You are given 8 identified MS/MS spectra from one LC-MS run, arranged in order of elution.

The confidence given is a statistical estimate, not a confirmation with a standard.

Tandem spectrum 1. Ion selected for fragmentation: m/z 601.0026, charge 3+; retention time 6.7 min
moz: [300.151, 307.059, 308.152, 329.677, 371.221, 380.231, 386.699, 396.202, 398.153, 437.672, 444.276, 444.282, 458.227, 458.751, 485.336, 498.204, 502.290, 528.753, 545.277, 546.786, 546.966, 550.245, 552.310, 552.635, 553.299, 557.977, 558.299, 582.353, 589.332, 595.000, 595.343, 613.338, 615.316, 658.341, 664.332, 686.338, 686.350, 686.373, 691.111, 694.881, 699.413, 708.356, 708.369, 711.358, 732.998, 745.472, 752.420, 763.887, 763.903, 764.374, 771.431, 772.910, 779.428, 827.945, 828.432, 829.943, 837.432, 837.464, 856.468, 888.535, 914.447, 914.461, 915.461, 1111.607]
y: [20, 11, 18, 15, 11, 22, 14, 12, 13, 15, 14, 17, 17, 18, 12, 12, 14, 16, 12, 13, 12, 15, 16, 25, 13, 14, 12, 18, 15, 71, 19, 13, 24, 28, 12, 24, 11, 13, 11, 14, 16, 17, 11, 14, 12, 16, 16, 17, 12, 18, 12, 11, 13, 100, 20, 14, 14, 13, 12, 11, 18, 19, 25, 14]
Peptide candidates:
1. AARNMAALDAADRAKKK	0.99
Modifications: none | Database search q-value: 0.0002 | Protein match: CDP-diacylglycerol--inositol 3-phosphatidyltransferase (Cdipt, Q8VDP6) | Protein positions: 197-213
Matched peaks: 745.472 = y6+, 444.276 = y8++, 694.881 = y13++, 308.152 = b6++, 686.338 = b7+, 914.447 = b9+, 664.332 = b13++, 763.903 = b15++, 827.945 = b16++, 686.373 = y13-NH3++, 856.468 = y16-H2O++, 396.202 = b4-NH3+, 595.000 = precursor-H2O+++

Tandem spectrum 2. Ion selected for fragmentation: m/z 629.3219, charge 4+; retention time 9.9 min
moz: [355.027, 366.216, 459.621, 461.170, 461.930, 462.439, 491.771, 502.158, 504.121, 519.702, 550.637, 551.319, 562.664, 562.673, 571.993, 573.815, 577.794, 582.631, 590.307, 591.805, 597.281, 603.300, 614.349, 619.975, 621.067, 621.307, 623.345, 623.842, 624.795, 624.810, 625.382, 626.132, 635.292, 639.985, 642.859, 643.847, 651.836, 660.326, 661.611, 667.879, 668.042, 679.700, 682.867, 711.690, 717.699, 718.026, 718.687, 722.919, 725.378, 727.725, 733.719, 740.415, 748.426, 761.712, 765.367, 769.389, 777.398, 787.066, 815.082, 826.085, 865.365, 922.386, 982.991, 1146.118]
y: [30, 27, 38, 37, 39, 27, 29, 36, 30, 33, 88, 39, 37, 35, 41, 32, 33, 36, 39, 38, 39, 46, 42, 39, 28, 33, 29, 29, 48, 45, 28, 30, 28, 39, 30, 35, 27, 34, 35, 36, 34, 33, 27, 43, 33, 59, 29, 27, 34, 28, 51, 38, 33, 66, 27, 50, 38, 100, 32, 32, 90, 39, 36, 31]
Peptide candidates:
1. ANMYRGGDGPLHVSRGKTNHPLH	0.90
Modifications: none | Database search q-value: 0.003 | Protein match: Choline dehydrogenase, mitochondrial (Chdh, Q8BJ64) | Protein positions: 179-201
Matched peaks: 366.216 = y3+, 573.815 = y10++, 623.345 = y11++, 748.426 = y13++, 550.637 = y15+++, 815.082 = y22+++, 865.365 = b8+, 922.386 = b9+, 635.292 = b12++, 787.066 = b22+++, 614.349 = y11-H2O++, 682.867 = y12-H2O++, 624.810 = precursor-H2O++++, 623.842 = y11++ isotope

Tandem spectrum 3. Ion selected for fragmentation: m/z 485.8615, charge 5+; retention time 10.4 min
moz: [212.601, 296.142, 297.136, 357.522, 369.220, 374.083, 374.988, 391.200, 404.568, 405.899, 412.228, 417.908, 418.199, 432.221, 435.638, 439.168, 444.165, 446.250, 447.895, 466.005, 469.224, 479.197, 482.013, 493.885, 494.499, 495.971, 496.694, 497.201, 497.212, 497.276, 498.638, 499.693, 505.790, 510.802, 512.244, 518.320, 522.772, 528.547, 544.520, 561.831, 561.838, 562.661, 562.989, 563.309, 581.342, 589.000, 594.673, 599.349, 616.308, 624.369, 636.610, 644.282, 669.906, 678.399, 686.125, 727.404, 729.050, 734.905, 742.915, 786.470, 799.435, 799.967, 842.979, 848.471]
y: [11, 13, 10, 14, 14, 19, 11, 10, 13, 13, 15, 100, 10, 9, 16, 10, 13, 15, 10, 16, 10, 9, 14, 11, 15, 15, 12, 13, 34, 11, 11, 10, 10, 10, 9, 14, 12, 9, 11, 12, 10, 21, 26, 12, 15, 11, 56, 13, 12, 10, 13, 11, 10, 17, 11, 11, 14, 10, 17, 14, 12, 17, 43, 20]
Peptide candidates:
1. GHTNSFPSLENSVKPRKQRKD	0.90
Modifications: none | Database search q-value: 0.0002 | Protein match: Very long chain fatty acid elongase 5 (Elovl5, Q8BHI7) | Protein positions: 279-299
Matched peaks: 678.399 = y11++, 742.915 = y12++, 842.979 = y14++, 594.673 = y15+++, 497.212 = b5+, 644.282 = b6+, 479.197 = b5-H2O+

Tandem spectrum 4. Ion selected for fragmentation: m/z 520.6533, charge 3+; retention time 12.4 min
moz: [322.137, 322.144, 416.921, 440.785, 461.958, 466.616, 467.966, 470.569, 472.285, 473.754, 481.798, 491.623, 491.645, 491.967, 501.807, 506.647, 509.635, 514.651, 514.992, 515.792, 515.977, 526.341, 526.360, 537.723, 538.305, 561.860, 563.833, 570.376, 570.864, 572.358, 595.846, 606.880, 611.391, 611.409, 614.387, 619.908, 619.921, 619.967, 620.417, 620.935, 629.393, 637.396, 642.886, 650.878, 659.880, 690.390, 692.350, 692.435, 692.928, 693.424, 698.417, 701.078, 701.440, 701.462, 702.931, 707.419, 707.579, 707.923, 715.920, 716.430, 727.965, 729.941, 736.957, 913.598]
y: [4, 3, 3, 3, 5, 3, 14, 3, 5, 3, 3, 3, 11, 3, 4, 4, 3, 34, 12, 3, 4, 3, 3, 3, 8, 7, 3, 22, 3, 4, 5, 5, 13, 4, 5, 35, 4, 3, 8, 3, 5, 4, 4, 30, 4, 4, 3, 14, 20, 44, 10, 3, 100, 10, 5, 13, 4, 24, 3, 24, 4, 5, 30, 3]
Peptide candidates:
1. SAYVARLSARPKIK	0.99
Modifications: none | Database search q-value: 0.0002
Matched peaks: 570.376 = y10++, 619.908 = y11++, 701.440 = y12++, 736.957 = y13++, 491.645 = y13+++, 322.137 = b3+, 538.305 = b10++, 650.878 = b12++, 707.419 = b13++, 526.341 = y9-NH3++, 561.860 = y10-NH3++, 611.391 = y11-NH3++, 692.435 = y12-H2O++, 692.928 = y12-NH3++, 698.417 = b13-H2O++, 514.651 = precursor-H2O+++

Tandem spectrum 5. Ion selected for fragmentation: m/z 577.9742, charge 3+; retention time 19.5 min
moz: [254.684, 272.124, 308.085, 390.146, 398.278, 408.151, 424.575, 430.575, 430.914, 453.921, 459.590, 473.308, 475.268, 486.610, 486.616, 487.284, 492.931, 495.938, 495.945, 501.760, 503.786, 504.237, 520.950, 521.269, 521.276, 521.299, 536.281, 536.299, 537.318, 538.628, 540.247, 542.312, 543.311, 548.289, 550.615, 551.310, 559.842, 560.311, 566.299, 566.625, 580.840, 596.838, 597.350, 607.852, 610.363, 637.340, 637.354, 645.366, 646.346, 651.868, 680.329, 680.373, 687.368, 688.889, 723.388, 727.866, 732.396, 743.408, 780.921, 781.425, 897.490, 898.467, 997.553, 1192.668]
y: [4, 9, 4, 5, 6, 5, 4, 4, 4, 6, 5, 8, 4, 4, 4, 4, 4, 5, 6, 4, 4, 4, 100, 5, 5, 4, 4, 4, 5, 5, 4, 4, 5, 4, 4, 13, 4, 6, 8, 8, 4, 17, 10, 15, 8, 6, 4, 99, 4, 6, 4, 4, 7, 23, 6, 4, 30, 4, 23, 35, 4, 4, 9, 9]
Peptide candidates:
1. GNPSSPPVVDTAHGKVLG	0.90
Modifications: none | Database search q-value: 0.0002 | Protein match: Carboxylesterase 1F (Ces1f, Q91WU0) | Protein positions: 18-35
Matched peaks: 473.308 = y5+, 610.363 = y6+, 897.490 = y9+, 1192.668 = y12+, 596.838 = y12++, 645.366 = y13++, 688.889 = y14++, 732.396 = y15++, 780.921 = y16++, 520.950 = y16+++, 540.247 = b6+, 398.278 = y4-H2O+, 680.373 = y14-NH3++, 723.388 = y15-H2O++, 272.124 = internal-PSS, 781.425 = y16++ isotope

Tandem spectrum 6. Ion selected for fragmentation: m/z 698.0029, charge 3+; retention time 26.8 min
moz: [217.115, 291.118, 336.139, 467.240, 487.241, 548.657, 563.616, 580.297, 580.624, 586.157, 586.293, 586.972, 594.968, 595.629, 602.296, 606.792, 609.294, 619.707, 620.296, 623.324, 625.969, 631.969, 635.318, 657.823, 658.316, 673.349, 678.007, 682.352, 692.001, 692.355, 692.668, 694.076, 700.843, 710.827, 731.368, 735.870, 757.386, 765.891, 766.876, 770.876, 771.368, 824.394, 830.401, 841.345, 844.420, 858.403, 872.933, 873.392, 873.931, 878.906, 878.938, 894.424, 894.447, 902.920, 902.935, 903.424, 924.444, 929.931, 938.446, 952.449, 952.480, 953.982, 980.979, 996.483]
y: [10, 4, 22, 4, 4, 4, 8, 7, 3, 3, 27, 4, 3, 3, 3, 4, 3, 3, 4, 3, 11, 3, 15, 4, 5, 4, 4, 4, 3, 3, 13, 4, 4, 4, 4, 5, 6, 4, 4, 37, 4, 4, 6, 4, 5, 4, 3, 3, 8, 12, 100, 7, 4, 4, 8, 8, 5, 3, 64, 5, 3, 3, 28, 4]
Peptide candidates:
1. MGFPEAASSFRTHQVSAAPT	0.90
Modifications: none | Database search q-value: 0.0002 | Protein match: Sterol carrier protein 2 (Scp2, P32020) | Protein positions: 405-424
Matched peaks: 217.115 = y2+, 673.349 = y7+, 765.891 = y15++, 830.401 = y16++, 878.938 = y17++, 586.293 = y17+++, 952.480 = y18++, 635.318 = y18+++, 980.979 = y19++, 336.139 = b3+, 902.920 = b17++, 938.446 = b18++, 894.424 = y9-NH3+, 757.386 = y15-NH3++, 858.403 = b16-H2O++, 929.931 = b18-NH3++, 692.001 = precursor-H2O+++, 903.424 = b17++ isotope

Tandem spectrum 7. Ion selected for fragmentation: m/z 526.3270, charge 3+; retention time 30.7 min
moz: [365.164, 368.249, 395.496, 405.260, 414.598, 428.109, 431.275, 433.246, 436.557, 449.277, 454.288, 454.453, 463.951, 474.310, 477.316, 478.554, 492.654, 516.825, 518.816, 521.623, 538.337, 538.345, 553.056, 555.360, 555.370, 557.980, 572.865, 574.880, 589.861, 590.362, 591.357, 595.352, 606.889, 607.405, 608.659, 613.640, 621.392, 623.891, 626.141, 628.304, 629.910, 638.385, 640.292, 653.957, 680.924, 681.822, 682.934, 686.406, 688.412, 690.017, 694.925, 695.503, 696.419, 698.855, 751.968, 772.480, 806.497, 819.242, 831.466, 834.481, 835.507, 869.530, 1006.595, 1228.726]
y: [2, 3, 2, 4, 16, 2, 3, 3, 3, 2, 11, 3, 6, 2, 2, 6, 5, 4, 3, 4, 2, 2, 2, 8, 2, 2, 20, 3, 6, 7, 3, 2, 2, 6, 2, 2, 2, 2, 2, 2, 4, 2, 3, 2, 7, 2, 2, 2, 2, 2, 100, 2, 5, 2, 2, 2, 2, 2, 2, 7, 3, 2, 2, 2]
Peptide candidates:
1. KKQGIPGPKPLPFLG	0.90
Modifications: none | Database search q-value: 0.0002
Matched peaks: 433.246 = y4+, 555.360 = b5+, 806.497 = b8+, 572.865 = b11++, 621.392 = b12++, 694.925 = b13++, 538.337 = b5-NH3+, 686.406 = b13-NH3++

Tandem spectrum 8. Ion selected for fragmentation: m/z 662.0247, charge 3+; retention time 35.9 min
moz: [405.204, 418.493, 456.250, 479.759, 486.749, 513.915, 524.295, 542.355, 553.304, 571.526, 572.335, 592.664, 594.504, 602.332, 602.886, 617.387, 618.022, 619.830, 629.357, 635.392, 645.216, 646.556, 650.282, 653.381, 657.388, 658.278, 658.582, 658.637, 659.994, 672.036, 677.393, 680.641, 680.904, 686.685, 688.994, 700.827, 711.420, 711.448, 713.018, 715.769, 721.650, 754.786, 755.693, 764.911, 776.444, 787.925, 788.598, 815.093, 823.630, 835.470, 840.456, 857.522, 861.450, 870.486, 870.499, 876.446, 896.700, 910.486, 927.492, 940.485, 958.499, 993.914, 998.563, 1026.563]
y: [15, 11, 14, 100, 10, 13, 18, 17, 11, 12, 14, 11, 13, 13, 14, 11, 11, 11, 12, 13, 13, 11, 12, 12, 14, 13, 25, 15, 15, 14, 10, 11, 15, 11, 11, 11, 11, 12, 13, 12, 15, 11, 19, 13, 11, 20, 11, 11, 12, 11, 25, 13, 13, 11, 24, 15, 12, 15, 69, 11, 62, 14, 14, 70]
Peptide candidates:
1. DEAAARLLSVPFEKHSTL	0.90
Modifications: none | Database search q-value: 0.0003 | Protein match: 6-phosphogluconolactonase (Pgls, Q9CQ60) | Protein positions: 240-257
Matched peaks: 861.450 = y7+, 958.499 = y8+, 479.759 = y8++, 629.357 = y11++, 870.499 = y16++, 840.456 = b8+, 927.492 = b9+, 1026.563 = b10+, 876.446 = b16++, 940.485 = y8-H2O+, 553.304 = b11-H2O++, 998.563 = a10+

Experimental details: The sample under study is from Mus musculus. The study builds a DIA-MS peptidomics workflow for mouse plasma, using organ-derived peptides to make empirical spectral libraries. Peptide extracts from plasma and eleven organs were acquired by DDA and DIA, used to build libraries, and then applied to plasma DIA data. Sample details: material: liver; extract: endogenous peptide extract. Enzyme field: none; sample not digested. The data come from timsTOF HT.